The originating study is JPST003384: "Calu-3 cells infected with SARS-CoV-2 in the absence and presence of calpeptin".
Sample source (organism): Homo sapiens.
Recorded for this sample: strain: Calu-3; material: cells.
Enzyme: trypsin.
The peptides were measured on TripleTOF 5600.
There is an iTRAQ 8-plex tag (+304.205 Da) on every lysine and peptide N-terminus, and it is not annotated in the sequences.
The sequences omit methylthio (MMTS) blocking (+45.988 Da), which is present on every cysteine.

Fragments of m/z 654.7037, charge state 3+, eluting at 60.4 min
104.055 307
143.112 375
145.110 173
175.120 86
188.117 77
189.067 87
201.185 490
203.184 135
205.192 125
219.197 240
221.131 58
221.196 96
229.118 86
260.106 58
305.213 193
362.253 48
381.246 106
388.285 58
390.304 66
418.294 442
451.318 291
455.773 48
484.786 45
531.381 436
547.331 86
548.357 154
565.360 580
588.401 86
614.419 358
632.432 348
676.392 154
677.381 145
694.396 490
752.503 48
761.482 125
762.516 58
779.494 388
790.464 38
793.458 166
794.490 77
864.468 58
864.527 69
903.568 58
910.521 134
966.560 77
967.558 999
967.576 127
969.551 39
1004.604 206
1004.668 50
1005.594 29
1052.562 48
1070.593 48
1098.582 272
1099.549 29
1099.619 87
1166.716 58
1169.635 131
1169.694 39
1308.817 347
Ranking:
#1 LLTFMGMAVENK (99%)
Modified residues: only the fixed ones | Molecular formula: C74[13C]14H148N20[15N]2O23S2 | Precursor mass error: -2.4 ppm | Share of listed intensity explained: 61% | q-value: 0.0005 | Protein's organism: Homo sapiens | Precursor neutral mass: 1961.089 Da
Matched peaks:
- y1, 451.318
- y2, 565.360
- y3, 694.396
- y4, 793.458
- y7, 1052.562
- b1, 418.294
- b2, 531.381
- b3, 632.432
- b4, 779.494
- b5, 910.521
- b6, 967.558
- b7, 1098.582
- b8, 1169.635
- y3-H2O, 676.392
- y3-NH3, 677.381
- b3-H2O, 614.419
- b4-H2O, 761.482
- a1, 390.304
- internal MG, 189.067
- internal VE, 229.118
- internal GMA, 260.106
- imm(M), 104.055
- tag ion, 305.213